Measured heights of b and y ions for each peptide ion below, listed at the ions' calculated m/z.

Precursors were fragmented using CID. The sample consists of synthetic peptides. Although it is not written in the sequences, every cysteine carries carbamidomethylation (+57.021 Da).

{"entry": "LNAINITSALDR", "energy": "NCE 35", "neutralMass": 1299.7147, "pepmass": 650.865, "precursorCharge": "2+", "mz": [228.134, 290.146, 299.171, 403.230, 412.255, 445.241, 474.267, 501.783, 526.298, 537.301, 561.299, 594.323, 639.382, 662.347, 740.430, 775.431, 827.462, 889.474, 898.499, 1002.558, 1011.583, 1073.595, 1126.610, 1187.638], "rel": [155, 54, 286, 91, 151, 2, 113, 11, 101, 33, 271, 80, 188, 777, 63, 243, 31, 999, 38, 270, 41, 291, 28, 8], "assignment": ["b2", "y2", "b3", "y3", "b4", "y8++", "y4", "y9++", "b5", "y10++", "y5", "y11++", "b6", "y6", "b7", "y7", "b8", "y8", "b9", "y9", "b10", "y10", "b11", "y11"]}

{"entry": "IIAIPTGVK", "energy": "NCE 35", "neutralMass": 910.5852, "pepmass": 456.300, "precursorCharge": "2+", "mz": [147.113, 227.175, 246.181, 298.213, 303.203, 343.216, 399.758, 404.250, 411.297, 501.303, 508.349, 609.397, 614.387, 666.419, 685.424, 765.487, 798.508], "rel": [4, 323, 5, 64, 1, 6, 22, 2, 66, 149, 4, 1, 65, 1, 999, 6, 19], "assignment": ["y1", "b2", "y2", "b3", "y3", "y7++", "y8++", "y4", "b4", "y5", "b5", "b6", "y6", "b7", "y7", "b8", "y8"]}

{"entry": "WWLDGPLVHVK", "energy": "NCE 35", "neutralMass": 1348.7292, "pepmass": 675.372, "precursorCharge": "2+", "mz": [246.181, 298.200, 373.166, 375.237, 383.240, 482.309, 486.250, 489.293, 582.332, 595.393, 601.277, 602.319, 658.298, 692.445, 749.467, 755.351, 864.494, 868.435, 967.504, 977.578, 1104.562, 1163.657, 1203.631], "rel": [37, 5, 368, 36, 155, 53, 124, 32, 106, 19, 269, 137, 201, 92, 487, 5, 469, 11, 102, 999, 72, 46, 85], "assignment": ["y2", "y5++", "b2", "y7++", "y3", "y4", "b3", "y9++", "y10++", "y5", "b4", "b10++", "b5", "y6", "y7", "b6", "y8", "b7", "b8", "y9", "b9", "y10", "b10"]}

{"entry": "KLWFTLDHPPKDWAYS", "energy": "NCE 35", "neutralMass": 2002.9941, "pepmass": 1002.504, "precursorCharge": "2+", "mz": [340.150, 428.266, 482.232, 521.279, 526.230, 569.806, 575.334, 608.275, 618.332, 641.257, 664.817, 676.382, 682.380, 715.341, 739.893, 769.352, 788.875, 789.466, 832.933, 866.404, 868.451, 881.915, 904.493, 938.457, 949.983, 963.457, 1041.552, 1100.516, 1138.604, 1215.543, 1235.657, 1328.627, 1363.752, 1429.675, 1478.779, 1576.743, 1664.858, 1735.896, 1762.822, 1875.906, 1898.959], "rel": [3, 34, 2, 4, 29, 4, 67, 3, 6, 17, 7, 33, 18, 9, 49, 36, 10, 83, 161, 82, 535, 191, 609, 164, 999, 871, 756, 569, 57, 95, 15, 57, 78, 83, 135, 43, 4, 11, 21, 4, 1], "assignment": ["y3", "b3", "y8++", "b8++", "y4", "b9++", "b4", "y10++", "b10++", "y5", "y11++", "b5", "b11++", "y12++", "b12++", "y6", "y13++", "b6", "b13++", "y7", "b14++", "y14++", "b7", "y15++", "b15++", "y8", "b8", "y9", "b9", "y10", "b10", "y11", "b11", "y12", "b12", "y13", "b13", "b14", "y14", "y15", "b15"]}

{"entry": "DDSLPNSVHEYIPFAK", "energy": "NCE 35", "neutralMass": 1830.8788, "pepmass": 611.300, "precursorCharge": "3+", "mz": [183.113, 218.150, 231.061, 288.181, 318.093, 365.218, 431.177, 434.234, 462.271, 483.220, 502.764, 528.230, 547.741, 552.298, 575.355, 595.814, 629.273, 642.273, 652.835, 685.815, 701.362, 729.305, 734.341, 738.419, 757.904, 801.420, 828.373, 843.394, 867.461, 1004.520, 1094.475, 1190.620, 1257.538], "rel": [6, 3, 63, 3, 67, 2, 90, 2, 11, 3, 15, 3, 6, 9, 5, 16, 4, 2, 15, 2, 999, 3, 2, 4, 149, 249, 5, 2, 3, 3, 1, 1, 1], "assignment": ["y3++", "y2", "b2", "y5++", "b3", "y3", "b4", "y7++", "y4", "b9++", "y8++", "b5", "b10++", "y9++", "y5", "y10++", "b11++", "b6", "y11++", "b12++", "y12++", "b7", "b13++", "y6", "y13++", "y14++", "b8", "b15++", "y7", "y8", "b10", "y10", "b11"]}

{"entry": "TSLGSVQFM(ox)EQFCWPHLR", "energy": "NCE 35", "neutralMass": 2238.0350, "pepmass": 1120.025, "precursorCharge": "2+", "mz": [425.262, 446.225, 522.315, 545.293, 673.352, 708.394, 710.318, 820.420, 847.882, 868.425, 897.416, 940.932, 967.455, 969.443, 976.427, 1015.493, 1025.985, 1032.969, 1069.501, 1096.498, 1143.552, 1224.557, 1272.594, 1371.625, 1419.630, 1531.656, 1566.698, 1694.757, 1717.735, 1793.825, 1880.857, 1937.879, 1951.847], "rel": [77, 24, 999, 11, 70, 551, 34, 59, 104, 503, 151, 235, 197, 319, 86, 660, 335, 173, 157, 281, 411, 117, 352, 97, 417, 64, 521, 370, 214, 36, 23, 53, 80], "assignment": ["y3", "b5", "y4", "b6", "b7", "y5", "y10++", "b8", "y12++", "y6", "y13++", "y14++", "b9", "y15++", "b16++", "y7", "y16++", "b17++", "y17++", "b10", "y8", "b11", "y9", "b12", "y10", "b13", "y11", "y12", "b14", "y13", "y14", "y15", "b16"]}

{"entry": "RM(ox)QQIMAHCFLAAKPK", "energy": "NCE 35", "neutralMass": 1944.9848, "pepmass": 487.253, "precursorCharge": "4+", "mz": [147.113, 172.116, 209.811, 216.605, 222.152, 244.166, 257.671, 280.634, 304.144, 312.177, 314.213, 337.176, 338.165, 372.261, 381.543, 387.747, 391.509, 425.223, 432.202, 438.215, 440.532, 443.298, 467.763, 478.226, 505.604, 506.744, 514.335, 525.584, 536.292, 548.290, 560.261, 568.283, 571.811, 586.760, 597.302, 600.634, 627.419, 637.331, 660.294, 673.345, 693.873, 716.836, 752.354, 757.902, 774.487, 787.873, 804.385, 821.931, 875.423, 895.449, 900.447, 934.518, 1012.482, 1142.614], "rel": [26, 13, 7, 31, 9, 51, 48, 113, 32, 21, 58, 116, 14, 88, 50, 57, 64, 110, 113, 62, 36, 206, 272, 999, 65, 42, 292, 67, 142, 39, 239, 45, 229, 164, 57, 54, 53, 828, 484, 201, 238, 140, 31, 28, 57, 38, 36, 10, 46, 4, 7, 11, 3, 1], "assignment": ["y1", "y5+++", "y6+++", "b3++", "y4++", "y2", "y5++", "b4++", "b2", "y8+++", "y6++", "b5++", "b8+++", "y3", "y10+++", "y7++", "b9+++", "y11+++", "b3", "b7++", "b10+++", "y4", "y8++", "b11+++", "y13+++", "b8++", "y5", "b13+++", "y9++", "y14+++", "b4", "b14+++", "y10++", "b9++", "y15+++", "b15+++", "y6", "y11++", "b10++", "b5", "y12++", "b11++", "b12++", "y13++", "y7", "b13++", "b6", "y14++", "b7", "y15++", "b15++", "y8", "b8", "y10"]}

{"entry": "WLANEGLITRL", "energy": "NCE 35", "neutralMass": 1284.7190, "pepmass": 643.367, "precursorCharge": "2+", "mz": [288.203, 300.171, 336.724, 371.208, 389.251, 401.245, 458.267, 485.251, 493.785, 502.335, 550.327, 577.819, 614.293, 615.419, 671.315, 672.440, 784.399, 801.483, 897.483, 915.526, 986.563, 998.531, 1099.647, 1154.632], "rel": [121, 298, 1, 138, 346, 3, 8, 66, 24, 394, 26, 453, 177, 161, 21, 474, 66, 121, 57, 310, 999, 32, 53, 14], "assignment": ["y2", "b2", "y6++", "b3", "y3", "y7++", "y8++", "b4", "y9++", "y4", "y10++", "b10++", "b5", "y5", "b6", "y6", "b7", "y7", "b8", "y8", "y9", "b9", "y10", "b10"]}

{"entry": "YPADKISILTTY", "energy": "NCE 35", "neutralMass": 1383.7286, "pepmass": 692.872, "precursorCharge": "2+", "mz": [261.123, 283.129, 332.160, 384.177, 388.203, 444.745, 447.187, 497.261, 501.287, 551.811, 575.282, 602.335, 610.345, 611.340, 688.366, 697.377, 775.398, 810.461, 888.483, 938.556, 1001.567, 1053.583, 1102.614, 1124.620, 1203.662, 1221.672], "rel": [79, 462, 52, 193, 2, 14, 113, 155, 32, 127, 218, 332, 67, 414, 1, 16, 131, 35, 584, 72, 999, 111, 657, 224, 71, 40], "assignment": ["b2", "y2", "b3", "y3", "b7++", "b8++", "b4", "y4", "b9++", "b10++", "b5", "b11++", "y5", "y11++", "b6", "y6", "b7", "y7", "b8", "y8", "b9", "y9", "b10", "y10", "b11", "y11"]}

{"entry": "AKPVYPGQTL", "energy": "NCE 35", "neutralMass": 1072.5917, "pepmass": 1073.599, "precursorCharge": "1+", "mz": [361.208, 396.261, 418.230, 515.282, 559.324, 656.377, 678.346, 713.398, 777.414, 841.457, 874.467, 942.504, 1002.562], "rel": [9, 4, 11, 974, 142, 15, 741, 36, 3, 205, 999, 242, 26], "assignment": ["y3", "b4", "y4", "y5", "b5", "b6", "y6", "b7", "y7", "b8", "y8", "b9", "y9"]}

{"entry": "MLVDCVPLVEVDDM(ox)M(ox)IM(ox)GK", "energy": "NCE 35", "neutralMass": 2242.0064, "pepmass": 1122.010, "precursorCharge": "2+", "mz": [344.200, 351.170, 459.227, 464.254, 544.227, 608.748, 611.289, 619.258, 658.283, 718.326, 758.325, 763.351, 812.885, 815.379, 873.352, 892.901, 928.463, 950.414, 988.378, 999.948, 1027.531, 1056.490, 1087.447, 1156.574, 1216.489, 1255.642, 1315.558, 1370.669, 1428.642, 1485.696, 1525.695, 1624.763, 1632.732, 1784.794, 1892.851, 1899.821, 1998.889], "rel": [6, 12, 47, 11, 6, 8, 10, 112, 5, 239, 42, 75, 8, 20, 69, 17, 89, 41, 161, 46, 188, 14, 150, 36, 480, 41, 106, 20, 24, 29, 999, 41, 9, 16, 15, 6, 6], "assignment": ["b3", "y3", "b4", "y4", "y9++", "y10++", "y5", "b5", "y11++", "b6", "y6", "y13++", "y14++", "b7", "y7", "y15++", "b8", "y16++", "y8", "y17++", "b9", "y18++", "y9", "b10", "y10", "b11", "y11", "b12", "y12", "b13", "y13", "y14", "b14", "y15", "b16", "y16", "y17"]}

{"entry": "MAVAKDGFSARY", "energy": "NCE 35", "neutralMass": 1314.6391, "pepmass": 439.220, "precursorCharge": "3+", "mz": [182.081, 203.085, 205.113, 248.629, 251.146, 302.153, 308.660, 322.164, 337.171, 338.182, 373.190, 408.188, 409.219, 410.705, 454.221, 472.235, 489.739, 496.251, 501.285, 507.754, 557.288, 567.790, 592.807, 616.312, 643.320, 673.334, 700.341, 815.368, 820.402, 943.463, 1014.500], "rel": [2, 172, 4, 10, 1, 48, 3, 4, 1, 6, 8, 2, 17, 15, 2, 28, 1, 51, 2, 238, 926, 7, 999, 2, 3, 3, 9, 13, 4, 1, 1], "assignment": ["y1", "b2", "y3++", "y4++", "b5++", "b3", "b6++", "y5++", "b7++", "y2", "b4", "y7++", "y3", "b8++", "b9++", "y8++", "b10++", "y4", "b5", "y9++", "y10++", "b11++", "y11++", "b6", "y5", "b7", "y6", "y7", "b8", "y8", "y9"]}

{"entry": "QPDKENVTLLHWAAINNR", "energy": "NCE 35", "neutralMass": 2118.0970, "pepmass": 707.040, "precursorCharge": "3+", "mz": [226.119, 235.124, 289.162, 294.167, 329.685, 341.146, 403.205, 406.201, 422.725, 469.241, 491.254, 513.267, 516.289, 547.796, 587.326, 598.283, 604.338, 638.338, 654.862, 658.363, 704.396, 712.326, 731.378, 761.418, 766.896, 802.415, 811.394, 825.939, 844.442, 858.957, 889.987, 912.442, 947.500, 973.000, 981.501, 996.026, 1025.526, 1094.585, 1138.610, 1207.669, 1308.717, 1461.749], "rel": [26, 8, 31, 6, 8, 23, 143, 4, 34, 18, 643, 21, 222, 174, 497, 46, 54, 42, 199, 999, 15, 11, 38, 107, 33, 30, 9, 235, 970, 27, 266, 18, 181, 26, 308, 13, 16, 33, 11, 5, 1, 2], "assignment": ["b2", "b4++", "y2", "y5++", "y6++", "b3", "y3", "b7++", "y7++", "b4", "y8++", "b9++", "y4", "y9++", "y5", "b5", "y10++", "b11++", "y11++", "y6", "y12++", "b6", "b12++", "y13++", "b13++", "b14++", "b7", "y14++", "y7", "b15++", "y15++", "b8", "y16++", "b17++", "y8", "y17++", "b9", "y9", "b10", "y10", "y11", "b12"]}

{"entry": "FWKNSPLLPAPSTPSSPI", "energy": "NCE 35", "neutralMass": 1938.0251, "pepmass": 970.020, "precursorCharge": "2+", "mz": [316.187, 334.155, 403.219, 462.250, 500.271, 542.303, 576.293, 601.319, 626.348, 663.325, 688.351, 720.388, 760.378, 785.404, 803.446, 812.430, 855.946, 856.441, 873.462, 904.473, 953.494, 986.546, 1066.578, 1083.599, 1154.636, 1179.662, 1251.688, 1276.715, 1338.720, 1363.747, 1439.768, 1477.790, 1536.821, 1605.885, 1623.853, 1710.885, 1791.964], "rel": [16, 10, 4, 10, 95, 30, 36, 49, 23, 69, 39, 17, 55, 320, 85, 31, 159, 134, 137, 106, 999, 521, 105, 50, 256, 12, 13, 92, 37, 22, 100, 37, 3, 11, 27, 53, 12], "assignment": ["y3", "b2", "y4", "b3", "y5", "b9++", "b4", "y6", "b11++", "b5", "y7", "b13++", "b6", "y8", "y16++", "b15++", "b16++", "y9", "b7", "b17++", "y10", "b8", "y11", "b9", "b10", "y12", "b11", "y13", "b12", "y14", "b13", "y15", "b14", "y16", "b15", "b16", "y17"]}